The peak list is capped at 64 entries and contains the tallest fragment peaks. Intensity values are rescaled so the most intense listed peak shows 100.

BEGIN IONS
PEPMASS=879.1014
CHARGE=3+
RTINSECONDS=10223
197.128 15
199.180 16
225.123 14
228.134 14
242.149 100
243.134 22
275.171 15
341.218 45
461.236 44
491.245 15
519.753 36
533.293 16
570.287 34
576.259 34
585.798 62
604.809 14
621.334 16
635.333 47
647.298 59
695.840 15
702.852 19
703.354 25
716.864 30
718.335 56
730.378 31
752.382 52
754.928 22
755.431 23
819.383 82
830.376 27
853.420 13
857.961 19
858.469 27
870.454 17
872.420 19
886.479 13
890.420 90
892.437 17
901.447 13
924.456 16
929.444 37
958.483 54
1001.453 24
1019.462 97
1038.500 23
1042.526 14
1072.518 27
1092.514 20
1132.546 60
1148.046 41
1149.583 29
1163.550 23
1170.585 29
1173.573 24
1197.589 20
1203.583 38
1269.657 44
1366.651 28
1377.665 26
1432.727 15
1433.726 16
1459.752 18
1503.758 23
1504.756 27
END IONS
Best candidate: IQVPFRDGEQVYAIEATAADGEQK
Estimated probability: 0.99
Also possible: n/a
Mods: none | Monoisotopic mass: 2634.2926 Da | Precursor error: -3.9 ppm | Precursor neutral mass: 2634.282 Da
Labelled peaks: 275.171 -> y2+, 461.236 -> y4+, 576.259 -> y5+, 647.298 -> y6+, 718.335 -> y7+, 819.383 -> y8+, 890.420 -> y9+, 1019.462 -> y10+, 1132.546 -> y11+, 1203.583 -> y12+, 1366.651 -> y13+, 1148.046 -> y21++, 1197.589 -> y22++, 242.149 -> b2+, 341.218 -> b3+, 1042.526 -> b9+, 1170.585 -> b10+, 585.798 -> b10++, 1269.657 -> b11+, 635.333 -> b11++, 1432.727 -> b12+, 716.864 -> b12++, 1503.758 -> b13+, 752.382 -> b13++, 1001.453 -> y10-H2O+, 225.123 -> b2-NH3+, 197.128 -> internal VP, 228.134 -> internal QV, 243.134 -> internal IE, 1433.726 -> b12+ isotope, 1504.756 -> b13+ isotope

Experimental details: Conditions of this sample: organism: Synechococcus; treatment: cyanophage infection. The enzyme used for digestion was trypsin. Which instrument and fragmentation? Q Exactive and HCD.